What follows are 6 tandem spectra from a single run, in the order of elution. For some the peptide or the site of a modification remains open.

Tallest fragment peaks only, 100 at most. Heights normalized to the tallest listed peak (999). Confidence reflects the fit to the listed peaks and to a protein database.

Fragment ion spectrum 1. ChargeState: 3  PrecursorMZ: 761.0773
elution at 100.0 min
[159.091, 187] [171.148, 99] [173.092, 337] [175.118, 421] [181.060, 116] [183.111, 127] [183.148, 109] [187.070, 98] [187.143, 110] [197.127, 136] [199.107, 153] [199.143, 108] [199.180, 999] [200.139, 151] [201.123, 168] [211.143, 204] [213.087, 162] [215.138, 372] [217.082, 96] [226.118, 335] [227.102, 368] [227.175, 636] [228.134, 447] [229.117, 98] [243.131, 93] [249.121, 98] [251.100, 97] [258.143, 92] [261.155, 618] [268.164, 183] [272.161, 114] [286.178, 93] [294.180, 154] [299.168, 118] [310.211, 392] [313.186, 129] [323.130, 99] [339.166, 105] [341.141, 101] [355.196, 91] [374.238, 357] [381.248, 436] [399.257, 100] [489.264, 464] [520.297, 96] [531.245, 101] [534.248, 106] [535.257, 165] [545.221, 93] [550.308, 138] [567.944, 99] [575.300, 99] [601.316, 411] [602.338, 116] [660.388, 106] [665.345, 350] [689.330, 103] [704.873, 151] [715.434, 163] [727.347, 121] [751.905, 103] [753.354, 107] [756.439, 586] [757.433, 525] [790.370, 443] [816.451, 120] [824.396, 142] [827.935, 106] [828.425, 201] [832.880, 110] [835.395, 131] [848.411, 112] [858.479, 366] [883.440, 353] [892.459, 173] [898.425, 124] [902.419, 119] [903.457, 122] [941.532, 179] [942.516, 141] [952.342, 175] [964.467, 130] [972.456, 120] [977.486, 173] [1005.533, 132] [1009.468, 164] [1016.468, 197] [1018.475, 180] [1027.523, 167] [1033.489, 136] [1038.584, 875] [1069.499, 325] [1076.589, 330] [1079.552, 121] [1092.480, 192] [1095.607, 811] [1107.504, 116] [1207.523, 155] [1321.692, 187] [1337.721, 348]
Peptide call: LLTAVQMADN(+0.98)KGPPEIIDLNK (prob. 0.40); else LLTAVQMADNKGPPEIIDLNK via the M+1 peak (prob. 0.35); else LLTAVQ(+0.98)MADNKGPPEIIDLNK (prob. 0.15)
Matched peaks for the leading candidate: 261.155 -> y2, 374.238 -> y3, 489.264 -> y4, 715.434 -> y6, 941.532 -> y8, 1038.584 -> y9, 1095.607 -> y10, 828.425 -> y15(2+), 892.459 -> y16(2+), 977.486 -> y18(2+), 227.175 -> b2, 399.257 -> b4, 757.433 -> b7, 1321.692 -> y12-NH3, 883.440 -> y16-H2O(2+), 310.211 -> b3-H2O, 381.248 -> b4-H2O, 199.180 -> a2, 268.164 -> int(LTA-H2O), 272.161 -> int(TAV), 286.178 -> int(LTA), 665.345 -> int(PPEIID)

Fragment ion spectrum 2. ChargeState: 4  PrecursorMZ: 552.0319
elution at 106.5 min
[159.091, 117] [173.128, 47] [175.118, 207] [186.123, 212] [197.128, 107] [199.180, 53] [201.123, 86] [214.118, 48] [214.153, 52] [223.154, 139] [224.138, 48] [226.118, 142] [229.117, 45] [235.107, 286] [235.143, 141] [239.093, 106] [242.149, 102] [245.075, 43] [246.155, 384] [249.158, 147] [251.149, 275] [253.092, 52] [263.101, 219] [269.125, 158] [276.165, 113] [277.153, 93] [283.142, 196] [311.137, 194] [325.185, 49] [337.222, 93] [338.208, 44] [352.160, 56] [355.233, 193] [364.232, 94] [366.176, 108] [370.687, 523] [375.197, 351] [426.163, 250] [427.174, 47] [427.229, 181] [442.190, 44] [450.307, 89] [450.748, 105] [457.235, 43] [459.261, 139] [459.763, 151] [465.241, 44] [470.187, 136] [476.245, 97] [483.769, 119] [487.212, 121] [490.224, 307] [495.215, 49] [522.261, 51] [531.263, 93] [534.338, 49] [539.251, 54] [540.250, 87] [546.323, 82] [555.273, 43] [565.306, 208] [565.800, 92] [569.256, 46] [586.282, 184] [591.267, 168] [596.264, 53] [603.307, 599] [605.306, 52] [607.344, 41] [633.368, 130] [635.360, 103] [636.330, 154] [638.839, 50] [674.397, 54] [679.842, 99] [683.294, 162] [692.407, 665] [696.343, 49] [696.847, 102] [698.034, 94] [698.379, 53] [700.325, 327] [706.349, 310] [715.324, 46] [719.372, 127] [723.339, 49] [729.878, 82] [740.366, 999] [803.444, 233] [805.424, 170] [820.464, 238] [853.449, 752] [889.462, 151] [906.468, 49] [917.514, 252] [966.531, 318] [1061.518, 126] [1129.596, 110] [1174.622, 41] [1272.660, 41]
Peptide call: NVKDENIDFYIIHLDEAR via the M+1 peak (prob. 0.99)
Matched peaks: 175.118 -> y1, 246.155 -> y2, 375.197 -> y3, 490.224 -> y4, 603.307 -> y5, 740.366 -> y6, 370.687 -> y6(2+), 853.449 -> y7, 427.229 -> y7(2+), 966.531 -> y8, 483.769 -> y8(2+), 1129.596 -> y9, 565.306 -> y9(2+), 638.839 -> y10(2+), 696.343 -> y11(2+), 214.118 -> b2, 457.235 -> b4, 586.282 -> b5, 700.325 -> b6, 723.339 -> y6-NH3, 325.185 -> b3-NH3, 569.256 -> b5-NH3, 683.294 -> b6-NH3, 186.123 -> a2, 201.123 -> int(ID-CO), 223.154 -> int(IH-CO), 229.117 -> int(ID), 235.107 -> int(DF-CO), 245.075 -> int(DE), 249.158 -> int(YI-CO), 251.149 -> int(IH), 263.101 -> int(DF), 277.153 -> int(YI), 283.142 -> int(FY-CO), 311.137 -> int(FY), 364.232 -> int(IIH), 366.176 -> int(HLD), 426.163 -> int(DFY), 487.212 -> int(KDEN), 495.215 -> int(HLDE), 539.251 -> int(IDFY), 540.250 -> int(IDFY) iso1, 696.847 -> y11(2+) iso1

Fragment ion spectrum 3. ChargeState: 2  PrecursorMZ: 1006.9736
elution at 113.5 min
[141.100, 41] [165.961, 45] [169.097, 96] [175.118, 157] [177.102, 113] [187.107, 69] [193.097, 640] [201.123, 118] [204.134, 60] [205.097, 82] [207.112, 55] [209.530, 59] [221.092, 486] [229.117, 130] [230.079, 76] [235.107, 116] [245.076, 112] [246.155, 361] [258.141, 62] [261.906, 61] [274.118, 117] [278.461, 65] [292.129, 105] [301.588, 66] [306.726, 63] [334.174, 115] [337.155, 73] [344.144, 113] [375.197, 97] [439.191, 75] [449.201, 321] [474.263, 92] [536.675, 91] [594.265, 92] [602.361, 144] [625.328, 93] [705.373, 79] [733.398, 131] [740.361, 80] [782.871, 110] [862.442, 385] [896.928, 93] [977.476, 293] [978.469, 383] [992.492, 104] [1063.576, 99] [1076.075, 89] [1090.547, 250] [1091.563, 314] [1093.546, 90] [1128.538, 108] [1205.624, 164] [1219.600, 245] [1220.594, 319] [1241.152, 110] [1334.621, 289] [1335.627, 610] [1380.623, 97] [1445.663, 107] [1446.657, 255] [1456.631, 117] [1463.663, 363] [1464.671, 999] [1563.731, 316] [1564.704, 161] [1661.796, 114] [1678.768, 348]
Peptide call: GYLDVEDEIDEMKVEAR via the M+2 peak (prob. 0.99)
Matched peaks: 175.118 -> y1, 246.155 -> y2, 375.197 -> y3, 474.263 -> y4, 602.361 -> y5, 733.398 -> y6, 862.442 -> y7, 977.476 -> y8, 1090.547 -> y9, 1219.600 -> y10, 1334.621 -> y11, 1463.663 -> y12, 221.092 -> b2, 334.174 -> b3, 449.201 -> b4, 1445.663 -> y12-H2O, 193.097 -> a2, 344.144 -> int(DVE), 1220.594 -> y10 iso1, 1335.627 -> y11 iso1, 1446.657 -> y12-H2O iso1, 1464.671 -> y12 iso1

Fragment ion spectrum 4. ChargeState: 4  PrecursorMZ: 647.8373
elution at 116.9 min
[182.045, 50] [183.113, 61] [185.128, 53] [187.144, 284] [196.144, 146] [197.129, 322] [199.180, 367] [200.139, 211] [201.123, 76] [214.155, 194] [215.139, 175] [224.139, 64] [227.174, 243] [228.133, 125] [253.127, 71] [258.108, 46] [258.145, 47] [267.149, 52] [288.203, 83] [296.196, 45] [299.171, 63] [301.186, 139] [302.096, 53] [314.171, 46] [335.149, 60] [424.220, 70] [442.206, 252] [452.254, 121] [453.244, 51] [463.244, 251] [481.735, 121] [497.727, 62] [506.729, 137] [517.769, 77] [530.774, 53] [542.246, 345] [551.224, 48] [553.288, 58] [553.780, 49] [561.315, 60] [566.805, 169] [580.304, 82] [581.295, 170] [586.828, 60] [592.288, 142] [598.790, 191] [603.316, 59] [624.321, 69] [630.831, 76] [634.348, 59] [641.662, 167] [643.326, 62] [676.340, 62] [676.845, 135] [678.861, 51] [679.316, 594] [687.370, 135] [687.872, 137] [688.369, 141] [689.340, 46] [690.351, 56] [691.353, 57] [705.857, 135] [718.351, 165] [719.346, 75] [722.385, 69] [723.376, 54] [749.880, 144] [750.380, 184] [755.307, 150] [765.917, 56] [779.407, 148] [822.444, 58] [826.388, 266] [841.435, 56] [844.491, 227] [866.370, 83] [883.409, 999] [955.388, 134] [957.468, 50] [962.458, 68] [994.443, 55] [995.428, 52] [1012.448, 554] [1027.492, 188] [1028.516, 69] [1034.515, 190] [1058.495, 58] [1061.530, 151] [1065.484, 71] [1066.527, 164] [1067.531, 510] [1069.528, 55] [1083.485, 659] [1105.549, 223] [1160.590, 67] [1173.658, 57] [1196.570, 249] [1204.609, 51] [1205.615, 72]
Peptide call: QLLDEHKDVVTLLAEGFSEC(+57.02)RK via the M+1 peak (prob. 0.90)
Matched peaks: 463.244 -> y3, 592.288 -> y4, 679.316 -> y5, 826.388 -> y6, 883.409 -> y7, 442.206 -> y7(2+), 1012.448 -> y8, 506.729 -> y8(2+), 1083.485 -> y9, 542.246 -> y9(2+), 1196.570 -> y10, 598.790 -> y10(2+), 705.857 -> y12(2+), 994.443 -> y8-H2O, 995.428 -> y8-NH3, 497.727 -> y8-H2O(2+), 1065.484 -> y9-H2O, 224.139 -> b2-H2O, 452.254 -> b4-H2O, 581.295 -> b5-H2O, 718.351 -> b6-H2O, 424.220 -> b7-NH3(2+), 962.458 -> b8-NH3, 481.735 -> b8-NH3(2+), 1061.530 -> b9-NH3, 530.774 -> b9-H2O(2+), 1160.590 -> b10-NH3, 580.304 -> b10-H2O(2+), 630.831 -> b11-H2O(2+), 687.370 -> b12-H2O(2+), 687.872 -> b12-NH3(2+), 214.155 -> a2, 643.326 -> precursor-NH3(4+), 183.113 -> int(VT-H2O), 185.128 -> int(LA), 187.144 -> int(TL-CO), 197.129 -> int(TL-H2O), 199.180 -> int(LL-CO), 201.123 -> int(VT), 215.139 -> int(TL), 227.174 -> int(LL), 258.108 -> int(AEG), 314.171 -> int(DVV), 688.369 -> b12-NH3(2+) iso1

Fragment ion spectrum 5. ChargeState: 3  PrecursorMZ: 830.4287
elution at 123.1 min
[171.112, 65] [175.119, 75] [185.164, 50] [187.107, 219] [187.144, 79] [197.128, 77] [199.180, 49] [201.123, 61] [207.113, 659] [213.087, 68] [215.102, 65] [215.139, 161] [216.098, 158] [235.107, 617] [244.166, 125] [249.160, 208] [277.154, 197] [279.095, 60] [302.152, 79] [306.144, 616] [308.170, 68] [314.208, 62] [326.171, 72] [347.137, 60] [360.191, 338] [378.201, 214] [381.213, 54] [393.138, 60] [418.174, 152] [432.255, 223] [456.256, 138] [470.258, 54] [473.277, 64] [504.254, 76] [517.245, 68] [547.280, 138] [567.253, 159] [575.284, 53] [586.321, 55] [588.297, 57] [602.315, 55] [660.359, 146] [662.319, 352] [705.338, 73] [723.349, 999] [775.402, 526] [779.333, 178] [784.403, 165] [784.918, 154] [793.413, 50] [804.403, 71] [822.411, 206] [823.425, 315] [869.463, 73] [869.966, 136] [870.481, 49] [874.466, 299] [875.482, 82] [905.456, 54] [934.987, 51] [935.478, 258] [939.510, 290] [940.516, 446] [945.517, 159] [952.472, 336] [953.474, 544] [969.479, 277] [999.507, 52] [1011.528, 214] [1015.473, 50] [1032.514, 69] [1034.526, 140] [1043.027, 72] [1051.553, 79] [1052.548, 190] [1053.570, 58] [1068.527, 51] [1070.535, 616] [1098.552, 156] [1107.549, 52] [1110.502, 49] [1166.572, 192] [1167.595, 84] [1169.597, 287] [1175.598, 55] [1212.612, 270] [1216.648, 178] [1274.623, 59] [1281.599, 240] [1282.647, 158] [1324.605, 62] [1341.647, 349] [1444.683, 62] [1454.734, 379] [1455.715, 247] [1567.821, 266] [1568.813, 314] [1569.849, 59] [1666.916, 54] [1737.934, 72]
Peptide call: SFAVSQMAVLLENSHVLSANSQR via the M+1 peak (prob. 0.90); else SFAVSQ(+0.98)MAVLLENSHVLSANSQR (prob. 0.05)
Matched peaks for the leading candidate: 175.119 -> y1, 504.254 -> y4, 575.284 -> y5, 662.319 -> y6, 775.402 -> y7, 874.466 -> y8, 1011.528 -> y9, 1098.552 -> y10, 1212.612 -> y11, 1341.647 -> y12, 1454.734 -> y13, 1567.821 -> y14, 784.403 -> y14(2+), 1666.916 -> y15, 1737.934 -> y16, 869.463 -> y16(2+), 934.987 -> y17(2+), 235.107 -> b2, 306.144 -> b3, 1034.526 -> b10, 1324.605 -> y12-NH3, 905.456 -> b17-NH3(2+), 207.113 -> a2, 302.152 -> int(MAV), 347.137 -> int(SQM), 418.174 -> int(SQMA), 470.258 -> int(LLEN), 869.966 -> y16(2+) iso1, 1568.813 -> y14 iso1

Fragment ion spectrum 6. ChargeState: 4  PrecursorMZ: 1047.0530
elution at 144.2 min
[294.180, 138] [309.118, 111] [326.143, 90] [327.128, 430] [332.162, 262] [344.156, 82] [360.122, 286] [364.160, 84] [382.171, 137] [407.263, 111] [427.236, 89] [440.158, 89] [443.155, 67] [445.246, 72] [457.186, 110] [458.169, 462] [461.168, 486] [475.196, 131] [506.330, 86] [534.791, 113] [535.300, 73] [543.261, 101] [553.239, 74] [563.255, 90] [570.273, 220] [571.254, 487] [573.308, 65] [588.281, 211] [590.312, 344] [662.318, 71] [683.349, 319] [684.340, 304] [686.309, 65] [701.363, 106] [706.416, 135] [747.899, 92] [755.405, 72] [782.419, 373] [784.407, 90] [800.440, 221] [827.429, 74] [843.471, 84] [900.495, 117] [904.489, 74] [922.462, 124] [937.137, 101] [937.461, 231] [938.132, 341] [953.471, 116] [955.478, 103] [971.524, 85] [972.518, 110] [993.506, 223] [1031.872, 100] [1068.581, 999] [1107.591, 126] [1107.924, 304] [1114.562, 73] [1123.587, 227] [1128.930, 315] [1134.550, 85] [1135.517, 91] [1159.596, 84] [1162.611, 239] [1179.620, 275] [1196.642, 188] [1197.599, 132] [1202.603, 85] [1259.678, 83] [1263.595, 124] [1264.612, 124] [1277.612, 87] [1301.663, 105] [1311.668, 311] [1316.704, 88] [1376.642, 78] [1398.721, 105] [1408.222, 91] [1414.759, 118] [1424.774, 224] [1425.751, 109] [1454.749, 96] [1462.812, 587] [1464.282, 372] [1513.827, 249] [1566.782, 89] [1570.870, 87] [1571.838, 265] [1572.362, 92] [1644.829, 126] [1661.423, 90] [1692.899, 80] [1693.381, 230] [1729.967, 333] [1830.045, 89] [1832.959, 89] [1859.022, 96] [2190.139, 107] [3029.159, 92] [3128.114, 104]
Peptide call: QQSMILVPM(+15.99)DTPGVTIVRPLTVFGYLDQPAGHAEVLFK via the M+1 peak (prob. 0.95)
Matched peaks: 294.180 -> y2, 407.263 -> y3, 506.330 -> y4, 706.416 -> y6, 843.471 -> y7, 900.495 -> y8, 971.524 -> y9, 1068.581 -> y10, 534.791 -> y10(2+), 1196.642 -> y11, 1311.668 -> y12, 1424.774 -> y13, 1644.829 -> y15, 1179.620 -> y21(2+), 1462.812 -> y27(2+), 1570.870 -> y29(2+), 1692.899 -> y31(2+), 1128.930 -> y31(3+), 344.156 -> b3, 475.196 -> b4, 588.281 -> b5, 701.363 -> b6, 800.440 -> b7, 590.312 -> y11-NH3(2+), 937.461 -> y17-NH3(2+), 326.143 -> b3-H2O, 327.128 -> b3-NH3, 457.186 -> b4-H2O, 458.169 -> b4-NH3, 570.273 -> b5-H2O, 571.254 -> b5-NH3, 683.349 -> b6-H2O, 684.340 -> b6-NH3, 782.419 -> b7-H2O, 332.162 -> int(SMI), 360.122 -> int(PM(+15.99)D), 445.246 -> int(SMIL), 461.168 -> int(PM(+15.99)DT), 563.255 -> int(PAGHAE), 972.518 -> y9 iso1

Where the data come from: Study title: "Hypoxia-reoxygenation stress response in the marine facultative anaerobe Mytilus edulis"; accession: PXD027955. The sample is from Mytilus edulis. Peptides were generated by digestion with trypsin. The instrument in this experiment was Q Exactive.